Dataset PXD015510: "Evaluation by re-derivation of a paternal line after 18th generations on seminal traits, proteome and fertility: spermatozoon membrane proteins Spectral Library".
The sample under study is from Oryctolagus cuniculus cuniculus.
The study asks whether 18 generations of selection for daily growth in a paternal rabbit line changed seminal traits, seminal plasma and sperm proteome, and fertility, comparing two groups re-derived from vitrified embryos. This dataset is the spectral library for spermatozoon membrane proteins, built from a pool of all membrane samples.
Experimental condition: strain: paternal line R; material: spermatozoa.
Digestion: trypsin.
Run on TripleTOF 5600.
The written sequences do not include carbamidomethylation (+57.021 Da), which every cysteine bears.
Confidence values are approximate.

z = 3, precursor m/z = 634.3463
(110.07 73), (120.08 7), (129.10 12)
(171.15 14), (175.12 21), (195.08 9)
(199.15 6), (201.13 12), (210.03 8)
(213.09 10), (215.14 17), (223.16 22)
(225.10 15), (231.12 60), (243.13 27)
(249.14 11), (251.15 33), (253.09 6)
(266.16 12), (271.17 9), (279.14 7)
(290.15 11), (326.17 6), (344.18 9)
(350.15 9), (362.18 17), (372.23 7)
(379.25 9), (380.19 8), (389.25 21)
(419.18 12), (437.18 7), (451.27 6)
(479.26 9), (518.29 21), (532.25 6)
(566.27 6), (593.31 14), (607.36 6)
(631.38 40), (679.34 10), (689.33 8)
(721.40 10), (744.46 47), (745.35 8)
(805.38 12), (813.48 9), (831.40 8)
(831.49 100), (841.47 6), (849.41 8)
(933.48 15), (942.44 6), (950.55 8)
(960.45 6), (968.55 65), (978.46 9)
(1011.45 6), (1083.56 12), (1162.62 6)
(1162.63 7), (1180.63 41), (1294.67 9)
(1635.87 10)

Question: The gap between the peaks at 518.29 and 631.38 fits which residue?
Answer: Subtraction gives 113.09, which matches the residue mass of leucine or isoleucine (L/I) (113.08).

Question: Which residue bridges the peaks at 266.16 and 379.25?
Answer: A gap of 113.09 fits leucine or isoleucine (L/I), residue mass 113.08.

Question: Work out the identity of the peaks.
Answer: 175.12 is y1 | 389.25 is y3 | 518.29 is y4 | 631.38 is y5 | 744.46 is y6 | 831.49 is y7 | 968.55 is y8 | 1180.63 is y10 | 1294.67 is y11 | 1635.87 is y14 | 266.16 is b2 | 379.25 is b3 | 607.36 is b5 | 721.40 is b6 | 933.48 is b8 | 271.17 is y2-NH3 | 372.23 is y3-NH3 | 813.48 is y7-H2O | 1162.62 is y10-H2O | 249.14 is b2-NH3 | 201.13 is internal SI | 213.09 is internal PD | 215.14 is internal TL | 223.16 is internal HL-CO | 225.10 is internal HS | 243.13 is internal LE | 251.15 is internal HL | 253.09 is internal DH | 326.17 is internal IET-H2O | 344.18 is internal IET | 350.15 is internal PDH | 437.18 is internal PDHS | 451.27 is internal HSII | 479.26 is internal HLEV | 110.07 is immonium H

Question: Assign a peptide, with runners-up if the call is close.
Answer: KHLEVNPDHSIIETLR (confidence 99%)

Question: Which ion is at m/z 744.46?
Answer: The ion y6 accounts for m/z 744.46: the last 6 residues (IIETLR), charge 1+.